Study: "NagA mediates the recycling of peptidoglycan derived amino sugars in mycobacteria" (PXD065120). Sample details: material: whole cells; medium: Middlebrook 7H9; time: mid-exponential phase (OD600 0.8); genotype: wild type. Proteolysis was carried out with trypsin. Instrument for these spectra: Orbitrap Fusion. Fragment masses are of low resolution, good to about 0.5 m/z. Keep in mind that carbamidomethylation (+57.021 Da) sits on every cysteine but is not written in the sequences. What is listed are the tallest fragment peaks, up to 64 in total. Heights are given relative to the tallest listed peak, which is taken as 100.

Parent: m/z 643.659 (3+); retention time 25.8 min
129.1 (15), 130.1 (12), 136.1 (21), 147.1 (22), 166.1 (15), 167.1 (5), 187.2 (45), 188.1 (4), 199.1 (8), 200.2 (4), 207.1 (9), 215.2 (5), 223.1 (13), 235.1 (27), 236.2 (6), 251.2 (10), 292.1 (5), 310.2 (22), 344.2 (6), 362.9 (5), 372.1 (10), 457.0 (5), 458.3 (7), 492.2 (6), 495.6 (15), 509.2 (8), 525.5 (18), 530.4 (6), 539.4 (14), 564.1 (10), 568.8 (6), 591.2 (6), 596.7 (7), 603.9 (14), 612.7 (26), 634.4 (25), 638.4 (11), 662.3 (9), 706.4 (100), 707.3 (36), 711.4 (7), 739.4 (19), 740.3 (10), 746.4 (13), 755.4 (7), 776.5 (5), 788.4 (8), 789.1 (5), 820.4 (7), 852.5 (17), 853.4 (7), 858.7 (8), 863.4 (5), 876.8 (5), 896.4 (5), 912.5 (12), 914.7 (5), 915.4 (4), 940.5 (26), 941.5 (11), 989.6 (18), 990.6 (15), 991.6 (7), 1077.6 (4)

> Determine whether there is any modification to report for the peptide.
Nope.

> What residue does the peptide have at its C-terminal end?
It is lysine (K).

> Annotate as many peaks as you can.
129.1 -> y1-H2O, 136.1 -> immonium Y, 147.1 -> y1, 187.2 -> a2, 215.2 -> b2, 310.2 -> y2, 495.6 -> y8^2, 530.4 -> b9-H2O^2, 539.4 -> b9^2, 564.1 -> y9^2, 612.7 -> y10^2, 638.4 -> y5, 706.4 -> b6, 707.3 -> b6 isotope, 739.4 -> y6, 740.3 -> y6 isotope, 746.4 -> b13^2, 776.5 -> y13^2, 852.5 -> y7, 853.4 -> y7 isotope, 914.7 -> y15^2, 940.5 -> b8, 941.5 -> b8 isotope, 989.6 -> y8, 1077.6 -> b9

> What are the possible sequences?
TLYGRDPHHITEAQYK (0.99)